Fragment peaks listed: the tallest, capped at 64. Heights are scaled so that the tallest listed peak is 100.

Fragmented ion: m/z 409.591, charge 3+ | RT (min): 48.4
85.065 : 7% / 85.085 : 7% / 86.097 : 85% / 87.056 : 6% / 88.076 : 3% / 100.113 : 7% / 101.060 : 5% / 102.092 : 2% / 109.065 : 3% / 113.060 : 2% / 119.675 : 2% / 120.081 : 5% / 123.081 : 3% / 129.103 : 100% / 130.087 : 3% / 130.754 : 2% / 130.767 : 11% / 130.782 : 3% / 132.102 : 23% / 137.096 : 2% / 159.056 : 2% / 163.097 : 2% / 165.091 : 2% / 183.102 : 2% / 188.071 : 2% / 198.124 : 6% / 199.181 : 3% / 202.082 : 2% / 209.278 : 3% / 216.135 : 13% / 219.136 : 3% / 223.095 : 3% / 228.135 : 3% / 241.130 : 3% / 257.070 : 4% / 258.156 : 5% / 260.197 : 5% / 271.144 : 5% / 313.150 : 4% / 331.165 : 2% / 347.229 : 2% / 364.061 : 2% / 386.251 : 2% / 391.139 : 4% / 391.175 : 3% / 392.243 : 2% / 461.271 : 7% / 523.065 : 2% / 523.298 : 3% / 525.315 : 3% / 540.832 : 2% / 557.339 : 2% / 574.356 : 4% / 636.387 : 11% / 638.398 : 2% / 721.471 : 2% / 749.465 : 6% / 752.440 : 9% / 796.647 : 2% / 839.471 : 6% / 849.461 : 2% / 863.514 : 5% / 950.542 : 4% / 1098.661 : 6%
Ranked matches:
* KTRPGLLNSKL	near certain
PTMs: none
Chemical formula: C54H99N17O15
Explained intensity: 38%
Bonds covered: 7 of 10
Organism: Homo sapiens
Assignments:
imm. L/I: 86.097
imm. N: 87.056
y(1): 132.102
y(2): 260.197
y(3): 347.229
b(3): 386.251
y(4): 461.271
b(5)-17: 523.298
y(10)-18^2+: 540.832
y(5): 574.356
b(6)-17: 636.387
b(7)-17: 749.465
b(8)-17: 863.514
b(9)-17: 950.542
y(10): 1098.661

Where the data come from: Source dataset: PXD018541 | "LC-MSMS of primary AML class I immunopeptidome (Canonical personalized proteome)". Species: Homo sapiens. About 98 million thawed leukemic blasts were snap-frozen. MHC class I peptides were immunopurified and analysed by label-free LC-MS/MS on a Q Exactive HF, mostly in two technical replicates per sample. Sample conditions: material: leukemic blasts; clinical group: acute myeloid leukemia; extract: MHC class I peptides. The peptides went into the measurement without being digested by a protease. Spectra were acquired on Q Exactive HF.